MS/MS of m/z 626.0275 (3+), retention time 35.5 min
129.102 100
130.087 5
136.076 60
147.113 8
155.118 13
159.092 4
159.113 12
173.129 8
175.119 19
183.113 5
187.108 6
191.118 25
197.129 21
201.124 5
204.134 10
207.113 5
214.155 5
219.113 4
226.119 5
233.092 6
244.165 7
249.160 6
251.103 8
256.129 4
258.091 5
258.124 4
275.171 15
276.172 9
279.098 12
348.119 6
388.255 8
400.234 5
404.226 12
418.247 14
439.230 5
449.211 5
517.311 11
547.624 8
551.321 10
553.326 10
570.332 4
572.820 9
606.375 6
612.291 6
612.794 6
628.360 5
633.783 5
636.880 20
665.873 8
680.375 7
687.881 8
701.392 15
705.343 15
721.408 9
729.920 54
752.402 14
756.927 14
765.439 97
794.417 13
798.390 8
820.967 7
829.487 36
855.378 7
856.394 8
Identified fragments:
129.102 → y1-H2O+
130.087 → y1-NH3+
147.113 → y1+
159.092 → imm W
191.118 → a2+
219.113 → b2+
244.165 → y2+
400.234 → b4-H2O+
418.247 → b4+
553.326 → y14+++
636.880 → y11++
721.408 → y12-NH3++
729.920 → y12++
756.927 → y13-NH3++
765.439 → y13++
820.967 → y14-NH3++
829.487 → y14++
Candidate: AFKAWAVARLSQRFPK
Assignment confidence: 90%
Chemical formula: C89H138N26O19; Explained intensity: 48%; Cleavages seen: 6 of 15; Protein: Albumin (ALB, P02768); Location: 234-249; Protein's organism: Homo sapiens; Precursor neutral mass: 1875.061 Da; Residues the ladder does not order: A1-F2, A6-F14

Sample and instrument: Origin (species): Homo sapiens. Proteolysis was carried out with trypsin. Spectra were acquired by HCD fragmentation.